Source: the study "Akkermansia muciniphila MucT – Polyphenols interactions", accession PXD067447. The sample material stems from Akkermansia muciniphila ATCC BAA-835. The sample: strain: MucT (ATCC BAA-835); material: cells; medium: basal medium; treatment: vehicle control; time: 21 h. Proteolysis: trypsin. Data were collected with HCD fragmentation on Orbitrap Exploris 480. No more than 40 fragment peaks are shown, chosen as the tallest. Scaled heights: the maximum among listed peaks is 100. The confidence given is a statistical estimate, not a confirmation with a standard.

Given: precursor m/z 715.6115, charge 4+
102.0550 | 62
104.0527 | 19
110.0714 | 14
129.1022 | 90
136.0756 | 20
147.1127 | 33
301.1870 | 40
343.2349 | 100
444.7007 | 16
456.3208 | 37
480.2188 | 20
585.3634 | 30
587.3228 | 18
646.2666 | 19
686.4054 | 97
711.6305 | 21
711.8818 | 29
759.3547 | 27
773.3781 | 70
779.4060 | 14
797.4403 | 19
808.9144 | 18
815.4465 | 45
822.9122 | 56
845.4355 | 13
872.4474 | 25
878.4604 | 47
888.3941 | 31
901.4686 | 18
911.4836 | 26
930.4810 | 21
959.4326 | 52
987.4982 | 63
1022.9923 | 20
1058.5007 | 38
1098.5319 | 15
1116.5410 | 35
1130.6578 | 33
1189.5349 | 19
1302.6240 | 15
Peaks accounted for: 147.1127 is y_1 +K, 343.2349 is y_3 +PV, 456.3208 is y_4 +L, 585.3634 is y_5 +E, 686.4054 is y_6 +T, 815.4465 is y_7 +E, 930.4810 is y_8 +D, 987.4982 is y_9 +G, 1116.5410 is y_10 +E, 779.4060 is y_14(2+), 901.4686 is y_16(2+) +ML, 646.2666 is b_6, 759.3547 is b_7 +L, 888.3941 is b_8 +E, 444.7007 is b_8(2+), 959.4326 is b_9 +A, 480.2188 is b_9(2+), 1058.5007 is b_10 +V, 1189.5349 is b_11 +M, 1302.6240 is b_12 +L, 773.3781 is b_14(2+) +KD, 822.9122 is b_15(2+) +V, 872.4474 is b_16(2+) +V, 1022.9923 is b_19(2+) +EGD, 129.1022 is y_1-H2O, 797.4403 is y_7-H2O, 1098.5319 is y_10-H2O, 102.0550 is immonium E, 104.0527 is immonium M
Ranked matches:
1) TDDKGELEAVMLKDVVEGDETELPVK (99%)
Mass error: +2.2 ppm
Bond coverage: 18 of 25
Protein: Thioredoxin reductase (Amuc_1269, B2URK9)
Protein's organism: Akkermansia muciniphila
Order taken from the database: T1-E6, K13-D14, P24-V25